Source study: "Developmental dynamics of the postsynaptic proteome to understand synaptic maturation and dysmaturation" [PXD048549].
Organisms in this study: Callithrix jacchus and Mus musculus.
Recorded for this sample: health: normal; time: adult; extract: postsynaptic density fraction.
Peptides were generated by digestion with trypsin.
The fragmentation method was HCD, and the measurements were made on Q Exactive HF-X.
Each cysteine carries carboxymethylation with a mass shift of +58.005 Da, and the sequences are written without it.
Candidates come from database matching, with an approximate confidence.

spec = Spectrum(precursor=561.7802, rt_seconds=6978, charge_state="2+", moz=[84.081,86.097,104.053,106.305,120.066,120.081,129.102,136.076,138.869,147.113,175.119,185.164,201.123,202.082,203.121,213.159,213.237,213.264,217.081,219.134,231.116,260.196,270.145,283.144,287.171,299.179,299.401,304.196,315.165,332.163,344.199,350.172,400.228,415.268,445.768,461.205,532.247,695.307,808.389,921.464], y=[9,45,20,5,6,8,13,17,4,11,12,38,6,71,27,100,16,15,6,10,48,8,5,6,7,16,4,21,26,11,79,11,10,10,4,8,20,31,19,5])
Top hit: SNILYAGNDR
P(correct): 0.99
Theoretical neutral mass: 1121.5465 Da | Precursor mass error: -0.6 ppm | Observed mass: 1121.546 Da
Identified fragments:
86.097  imm L/I
136.076  imm Y
175.119  y1
202.082  b2
287.171  a3
315.165  b3
461.205  y4
532.247  y5
695.307  y6
808.389  y7
921.464  y8